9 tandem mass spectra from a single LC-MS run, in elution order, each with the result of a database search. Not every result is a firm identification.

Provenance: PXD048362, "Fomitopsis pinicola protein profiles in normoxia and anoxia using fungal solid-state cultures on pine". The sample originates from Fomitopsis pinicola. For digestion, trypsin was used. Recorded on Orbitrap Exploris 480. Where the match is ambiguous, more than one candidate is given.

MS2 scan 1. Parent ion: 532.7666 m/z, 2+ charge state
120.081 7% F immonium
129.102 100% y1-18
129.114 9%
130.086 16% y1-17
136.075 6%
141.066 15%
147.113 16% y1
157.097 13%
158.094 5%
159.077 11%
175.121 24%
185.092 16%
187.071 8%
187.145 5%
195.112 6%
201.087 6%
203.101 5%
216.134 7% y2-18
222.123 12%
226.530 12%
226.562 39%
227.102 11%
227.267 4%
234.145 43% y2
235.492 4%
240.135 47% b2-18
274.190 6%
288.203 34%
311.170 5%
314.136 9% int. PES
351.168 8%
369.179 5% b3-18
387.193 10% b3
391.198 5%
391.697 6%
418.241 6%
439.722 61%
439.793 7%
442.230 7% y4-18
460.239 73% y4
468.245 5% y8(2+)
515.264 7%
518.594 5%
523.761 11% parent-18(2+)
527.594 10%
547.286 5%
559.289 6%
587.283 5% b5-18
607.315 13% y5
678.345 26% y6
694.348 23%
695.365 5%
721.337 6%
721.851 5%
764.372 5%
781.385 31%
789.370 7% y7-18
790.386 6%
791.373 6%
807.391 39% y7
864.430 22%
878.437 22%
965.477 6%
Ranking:
1. EKEAFPESK	0.99
Precursor mass error: +0.1 ppm; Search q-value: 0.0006

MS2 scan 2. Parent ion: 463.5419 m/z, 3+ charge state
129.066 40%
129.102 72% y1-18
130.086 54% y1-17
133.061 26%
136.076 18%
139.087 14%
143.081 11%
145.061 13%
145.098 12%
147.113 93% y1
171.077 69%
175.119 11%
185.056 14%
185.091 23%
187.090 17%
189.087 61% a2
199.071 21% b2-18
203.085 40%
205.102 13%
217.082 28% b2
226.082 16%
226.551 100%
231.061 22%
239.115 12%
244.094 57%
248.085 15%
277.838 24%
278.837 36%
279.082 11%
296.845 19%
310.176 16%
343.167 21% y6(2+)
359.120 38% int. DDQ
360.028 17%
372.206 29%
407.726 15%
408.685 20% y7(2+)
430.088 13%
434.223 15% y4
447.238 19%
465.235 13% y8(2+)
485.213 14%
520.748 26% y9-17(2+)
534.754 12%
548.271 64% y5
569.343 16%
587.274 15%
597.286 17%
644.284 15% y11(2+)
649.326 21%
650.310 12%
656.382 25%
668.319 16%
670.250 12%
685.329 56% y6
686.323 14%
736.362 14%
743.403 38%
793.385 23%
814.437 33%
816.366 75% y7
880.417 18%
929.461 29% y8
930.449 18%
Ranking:
1. TDDQIMHNTGEK	0.99
Precursor mass error: +0.1 ppm; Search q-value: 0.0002
Likely co-fragmented peptide: M[Oxidation]MMTSGSTTHYK, 3+, precursor 464.20. Ions: 279.082 = b2; 310.176 = y2; 447.238 = y3; 649.326 = y5; 736.362 = y6; 793.385 = y7; 880.417 = y8

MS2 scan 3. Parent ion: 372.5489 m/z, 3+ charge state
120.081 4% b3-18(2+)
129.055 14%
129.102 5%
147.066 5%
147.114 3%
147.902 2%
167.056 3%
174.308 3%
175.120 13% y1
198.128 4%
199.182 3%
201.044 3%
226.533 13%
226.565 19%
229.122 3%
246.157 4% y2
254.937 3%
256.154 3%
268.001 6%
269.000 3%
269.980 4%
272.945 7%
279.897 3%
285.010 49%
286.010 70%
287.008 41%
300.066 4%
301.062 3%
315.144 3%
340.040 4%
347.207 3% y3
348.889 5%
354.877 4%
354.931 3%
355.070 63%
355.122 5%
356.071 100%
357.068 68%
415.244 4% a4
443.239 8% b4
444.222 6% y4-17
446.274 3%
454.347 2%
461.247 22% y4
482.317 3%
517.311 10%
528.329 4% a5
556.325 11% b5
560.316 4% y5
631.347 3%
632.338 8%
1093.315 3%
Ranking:
1. KGAWLVNTAR	0.65
2. KGAWIVNTAR	0.20

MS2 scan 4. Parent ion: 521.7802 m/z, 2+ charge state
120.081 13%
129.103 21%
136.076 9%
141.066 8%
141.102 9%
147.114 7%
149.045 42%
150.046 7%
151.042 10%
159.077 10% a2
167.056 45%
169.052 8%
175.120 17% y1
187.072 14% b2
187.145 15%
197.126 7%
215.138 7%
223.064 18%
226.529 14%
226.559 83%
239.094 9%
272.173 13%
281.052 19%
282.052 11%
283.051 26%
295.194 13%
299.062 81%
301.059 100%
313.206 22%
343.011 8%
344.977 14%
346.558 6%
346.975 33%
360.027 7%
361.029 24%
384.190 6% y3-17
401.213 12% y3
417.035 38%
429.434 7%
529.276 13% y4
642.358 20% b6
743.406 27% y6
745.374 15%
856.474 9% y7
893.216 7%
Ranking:
1. GELTIQPER	0.90
Precursor mass error: +0.4 ppm; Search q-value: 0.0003

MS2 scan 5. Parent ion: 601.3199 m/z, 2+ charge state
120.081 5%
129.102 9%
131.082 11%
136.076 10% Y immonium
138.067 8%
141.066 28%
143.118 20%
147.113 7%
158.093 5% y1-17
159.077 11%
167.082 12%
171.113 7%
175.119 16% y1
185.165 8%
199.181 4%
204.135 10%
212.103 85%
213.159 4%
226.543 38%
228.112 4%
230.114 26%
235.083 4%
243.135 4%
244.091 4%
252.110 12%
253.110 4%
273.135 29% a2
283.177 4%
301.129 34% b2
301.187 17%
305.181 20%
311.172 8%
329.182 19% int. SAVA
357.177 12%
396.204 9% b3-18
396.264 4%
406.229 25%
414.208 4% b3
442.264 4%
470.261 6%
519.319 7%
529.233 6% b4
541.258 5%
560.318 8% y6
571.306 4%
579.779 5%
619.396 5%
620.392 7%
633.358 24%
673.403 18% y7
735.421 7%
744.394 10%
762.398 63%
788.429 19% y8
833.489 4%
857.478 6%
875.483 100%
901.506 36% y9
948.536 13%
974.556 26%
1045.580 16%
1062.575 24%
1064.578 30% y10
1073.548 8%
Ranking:
1. HYLDISAVAGR	0.50
2. HYIDISAVAGR	0.50

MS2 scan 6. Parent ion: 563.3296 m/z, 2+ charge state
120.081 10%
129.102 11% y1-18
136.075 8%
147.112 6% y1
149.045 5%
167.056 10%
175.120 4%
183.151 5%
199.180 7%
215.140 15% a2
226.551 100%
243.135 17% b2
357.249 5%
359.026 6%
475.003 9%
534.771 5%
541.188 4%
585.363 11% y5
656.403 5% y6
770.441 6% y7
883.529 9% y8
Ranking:
1. LEINAPLLDK	0.99
Precursor mass error: +0.5 ppm; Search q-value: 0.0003

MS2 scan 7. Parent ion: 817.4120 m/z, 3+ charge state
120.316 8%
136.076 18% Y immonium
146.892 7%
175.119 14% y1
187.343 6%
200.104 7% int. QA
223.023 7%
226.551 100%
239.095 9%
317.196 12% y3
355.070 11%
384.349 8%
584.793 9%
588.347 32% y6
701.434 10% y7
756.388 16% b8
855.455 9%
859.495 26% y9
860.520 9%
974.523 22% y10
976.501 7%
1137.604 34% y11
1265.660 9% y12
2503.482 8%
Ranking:
1. SPATISQAQETAQYDGTLGTLAAR	0.90
Precursor mass error: +2.3 ppm; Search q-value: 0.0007

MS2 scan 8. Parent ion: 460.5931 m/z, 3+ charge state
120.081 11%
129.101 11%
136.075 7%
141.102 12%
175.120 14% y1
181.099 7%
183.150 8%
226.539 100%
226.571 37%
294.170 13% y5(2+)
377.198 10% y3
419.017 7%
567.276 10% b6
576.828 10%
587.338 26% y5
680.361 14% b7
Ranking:
1. GMGHLALLPLAMR	0.90
Precursor mass error: -0.2 ppm; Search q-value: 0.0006

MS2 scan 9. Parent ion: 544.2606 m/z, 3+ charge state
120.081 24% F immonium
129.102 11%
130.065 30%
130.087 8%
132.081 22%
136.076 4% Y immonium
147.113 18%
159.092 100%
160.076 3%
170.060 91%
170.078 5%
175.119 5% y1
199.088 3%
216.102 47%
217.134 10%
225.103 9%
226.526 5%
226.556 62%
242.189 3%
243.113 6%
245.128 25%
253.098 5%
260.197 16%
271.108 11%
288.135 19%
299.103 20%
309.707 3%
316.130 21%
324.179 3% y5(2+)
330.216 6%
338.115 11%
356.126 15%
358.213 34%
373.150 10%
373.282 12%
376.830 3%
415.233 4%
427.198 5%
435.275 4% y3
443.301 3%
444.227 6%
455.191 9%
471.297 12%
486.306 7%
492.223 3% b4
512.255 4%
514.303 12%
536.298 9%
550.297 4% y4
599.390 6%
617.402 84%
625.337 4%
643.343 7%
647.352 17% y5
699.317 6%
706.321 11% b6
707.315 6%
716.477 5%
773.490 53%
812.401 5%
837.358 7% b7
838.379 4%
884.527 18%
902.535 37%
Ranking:
1. GRYDVDMFPDFLR	0.90
Precursor mass error: -0.6 ppm; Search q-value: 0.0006
Likely co-fragmented peptide: WEGVPFILK, 2+, precursor 544.81. Ions: 147.113 = y1; 260.197 = y2; 316.130 = b2; 373.150 = b3; 373.282 = y3; 617.402 = y5; 716.477 = y6; 773.490 = y7; 902.535 = y8